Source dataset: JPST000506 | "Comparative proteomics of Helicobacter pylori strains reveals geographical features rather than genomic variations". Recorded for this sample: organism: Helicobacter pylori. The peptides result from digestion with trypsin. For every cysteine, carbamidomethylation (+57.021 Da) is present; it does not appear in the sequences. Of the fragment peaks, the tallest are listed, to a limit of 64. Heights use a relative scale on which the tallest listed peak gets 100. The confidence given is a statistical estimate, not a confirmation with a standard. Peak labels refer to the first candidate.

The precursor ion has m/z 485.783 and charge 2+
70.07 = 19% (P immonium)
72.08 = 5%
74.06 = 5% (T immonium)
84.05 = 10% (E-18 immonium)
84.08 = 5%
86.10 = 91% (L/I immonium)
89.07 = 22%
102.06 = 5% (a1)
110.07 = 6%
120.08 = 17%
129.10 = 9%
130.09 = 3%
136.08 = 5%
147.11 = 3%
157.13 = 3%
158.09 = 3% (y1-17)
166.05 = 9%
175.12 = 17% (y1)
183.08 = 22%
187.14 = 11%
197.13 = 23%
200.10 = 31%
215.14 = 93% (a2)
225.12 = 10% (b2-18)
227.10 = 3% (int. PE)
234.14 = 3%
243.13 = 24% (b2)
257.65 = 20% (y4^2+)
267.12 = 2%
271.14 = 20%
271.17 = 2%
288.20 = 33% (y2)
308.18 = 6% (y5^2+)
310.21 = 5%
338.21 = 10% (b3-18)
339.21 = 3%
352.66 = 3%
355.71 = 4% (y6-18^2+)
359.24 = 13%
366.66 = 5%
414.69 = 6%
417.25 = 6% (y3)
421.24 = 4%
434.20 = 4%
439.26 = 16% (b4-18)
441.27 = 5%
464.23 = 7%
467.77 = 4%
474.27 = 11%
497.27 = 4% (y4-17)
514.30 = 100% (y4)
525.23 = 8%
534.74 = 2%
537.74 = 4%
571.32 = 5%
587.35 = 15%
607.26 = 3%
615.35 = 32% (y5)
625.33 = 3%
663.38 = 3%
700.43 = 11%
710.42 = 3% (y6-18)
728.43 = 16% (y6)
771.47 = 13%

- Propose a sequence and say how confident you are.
  ELLTPELR (confidence 0.99)

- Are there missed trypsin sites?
  No site was missed.

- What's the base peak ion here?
  Peak at m/z 514.30, assigned y4: the last 4 residues (PELR), charge 1+.

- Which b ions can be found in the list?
  b2.

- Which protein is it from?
  Chaperone protein ClpB (EGW01_01680, A0A3N5D3P5, Helicobacter pylori), residues 620 to 627; number of other genes with the same peptide: 33.